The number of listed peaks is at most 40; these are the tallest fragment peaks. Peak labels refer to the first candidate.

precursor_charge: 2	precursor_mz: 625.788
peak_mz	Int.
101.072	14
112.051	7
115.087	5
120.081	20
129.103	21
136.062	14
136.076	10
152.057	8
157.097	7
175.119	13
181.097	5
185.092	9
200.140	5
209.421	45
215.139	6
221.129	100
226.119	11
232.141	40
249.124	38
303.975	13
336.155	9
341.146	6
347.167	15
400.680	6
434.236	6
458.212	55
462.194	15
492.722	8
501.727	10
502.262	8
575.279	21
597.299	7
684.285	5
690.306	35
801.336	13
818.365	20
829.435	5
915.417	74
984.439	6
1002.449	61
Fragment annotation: 175.12 y1, 232.14 y2, 347.17 y3, 462.19 y4, 575.28 y5, 690.31 y6, 818.37 y7, 915.42 y8, 458.21 y8(2+), 1002.45 y9, 501.73 y9(2+), 249.12 b2, 336.16 b3, 801.34 y7-NH3, 400.68 y7-H2O(2+), 984.44 y9-H2O, 492.72 y9-H2O(2+), 221.13 a2, 157.10 internal-SP-CO, 185.09 internal-SP, 226.12 internal-PQ, 341.15 internal-PQD, 684.29 internal-PQDLDD, 101.07 imm Q, 120.08 imm F
Sequence: TFSPQDLDDGR
Match confidence: firm, 99%
Mods: none; Chemical formula: C52H79N15O21; Calculated monoisotopic mass: 1249.5575 Da; Share of listed intensity explained: 79%; Source protein: Small ribosomal subunit protein mS39 (Ptcd3, Q14C51); Protein positions: 404-414; Protein's organism: Mus musculus; Neutral mass: 1249.561 Da

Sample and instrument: The sample derives from Mus musculus. Sample details: material: brain hemisphere dissociated cells; genotype: wild type (R6/2 littermate); treatment: UV cross-linked (254 nm); extract: oligo(dT) pull-down of RNA-bound peptides; method: Q Exactive HF, C18 nanoLC, DDA. Digestion protease: trypsin. Fragmentation: HCD.